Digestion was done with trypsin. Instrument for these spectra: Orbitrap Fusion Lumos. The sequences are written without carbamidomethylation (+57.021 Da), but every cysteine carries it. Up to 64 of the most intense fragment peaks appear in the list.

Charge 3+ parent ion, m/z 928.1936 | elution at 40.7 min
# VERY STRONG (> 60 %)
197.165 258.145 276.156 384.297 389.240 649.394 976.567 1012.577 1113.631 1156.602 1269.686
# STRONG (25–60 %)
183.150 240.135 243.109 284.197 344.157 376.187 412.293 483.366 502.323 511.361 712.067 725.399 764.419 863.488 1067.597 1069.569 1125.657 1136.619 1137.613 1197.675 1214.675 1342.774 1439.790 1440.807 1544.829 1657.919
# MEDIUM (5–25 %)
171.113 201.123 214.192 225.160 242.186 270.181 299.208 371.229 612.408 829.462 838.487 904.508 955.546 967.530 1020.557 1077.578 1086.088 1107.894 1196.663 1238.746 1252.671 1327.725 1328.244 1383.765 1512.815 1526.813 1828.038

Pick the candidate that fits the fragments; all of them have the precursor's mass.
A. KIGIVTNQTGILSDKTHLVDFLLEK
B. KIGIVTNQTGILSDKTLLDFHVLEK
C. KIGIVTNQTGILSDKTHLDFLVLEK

A, namely KIGIVTNQTGILSDKTHLVDFLLEK. Matched b and y fragment ions: 27 for A, 23 for B and 25 for C.

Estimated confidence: very high
Ion assignments:
  171.113 IG internal
  201.123 VT internal
  214.192 a2
  225.160 b2-NH3
  242.186 b2
  243.109 NQ internal
  258.145 y2-H2O
  270.181 GIV internal
  276.156 y2
  284.197 IGI internal
  299.208 b3
  344.157 TNQ internal
  371.229 y3-H2O
  376.187 DFL internal
  384.297 a4
  389.240 y3
  412.293 b4
  483.366 a5
  502.323 y4
  511.361 b5
  612.408 b6
  649.394 y5
  764.419 y6
  829.462 y14^2+
  863.488 y7
  976.567 y8
  1012.577 b10
  1020.557 y18-NH3^2+
  1067.597 b20^2+
  1077.578 y19-NH3^2+
  1086.088 y19^2+
  1113.631 y9
  1125.657 b11
  1136.619 y20^2+
  1196.663 y10-H2O
  1197.675 b22^2+
  1214.675 y10
  1238.746 b12
  1342.774 y11
  1439.790 y12-H2O
  1440.807 b14
  1526.813 y13-H2O
  1544.829 y13
  1657.919 y14
  1828.038 y16